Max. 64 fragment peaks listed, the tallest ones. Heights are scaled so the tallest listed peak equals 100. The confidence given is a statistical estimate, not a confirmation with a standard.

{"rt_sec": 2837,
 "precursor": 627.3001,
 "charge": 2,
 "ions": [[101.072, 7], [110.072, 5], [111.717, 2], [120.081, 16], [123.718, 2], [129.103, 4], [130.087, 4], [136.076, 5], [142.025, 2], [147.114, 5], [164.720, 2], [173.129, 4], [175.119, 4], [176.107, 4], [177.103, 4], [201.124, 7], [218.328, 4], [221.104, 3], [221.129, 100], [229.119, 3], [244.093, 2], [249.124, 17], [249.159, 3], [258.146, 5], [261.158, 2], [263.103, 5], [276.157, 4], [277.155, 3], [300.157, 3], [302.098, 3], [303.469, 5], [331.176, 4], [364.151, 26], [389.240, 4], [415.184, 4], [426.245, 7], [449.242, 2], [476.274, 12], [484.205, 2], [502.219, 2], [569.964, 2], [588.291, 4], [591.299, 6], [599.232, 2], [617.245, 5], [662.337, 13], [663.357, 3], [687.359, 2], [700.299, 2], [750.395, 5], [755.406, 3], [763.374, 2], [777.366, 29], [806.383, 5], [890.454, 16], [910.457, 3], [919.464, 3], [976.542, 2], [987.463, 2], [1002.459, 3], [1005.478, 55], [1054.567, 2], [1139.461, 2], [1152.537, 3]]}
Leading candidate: TFDIDADSLEK, probability 0.99
Modifications: none | Formula: C54H84N12O22 | Calculated monoisotopic mass: 1252.5823 Da | Mass error: +2.7 ppm | Intensity explained: 73% | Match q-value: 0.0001 | Stretches of unproven order: none
Ion assignments:
immonium F 120.08
y(1)-H2O 129.10
y(1)-NH3 130.09
y(1) 147.11
int(SL-CO) 173.13
int(SL) 201.12
a(2) 221.13
int(DI) 229.12
b(2) 249.12
y(2)-H2O 258.15
int(FD) 263.10
y(2) 276.16
int(IDA) 300.16
int(DAD) 302.10
b(3) 364.15
y(3) 389.24
int(DIDA) 415.18
y(4) 476.27
y(5) 591.30
y(6) 662.34
y(7) 777.37
y(8) 890.45
y(9)-H2O 987.46
y(9) 1005.48
y(10) 1152.54

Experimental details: In terms of species, the sample is from Drosophila melanogaster. Sample details: material: cultured cells; medium: Schneider's Drosophila medium; time: 48 h. For digestion, trypsin was used. Tandem mass spectra were obtained on Q Exactive HF by means of HCD fragmentation.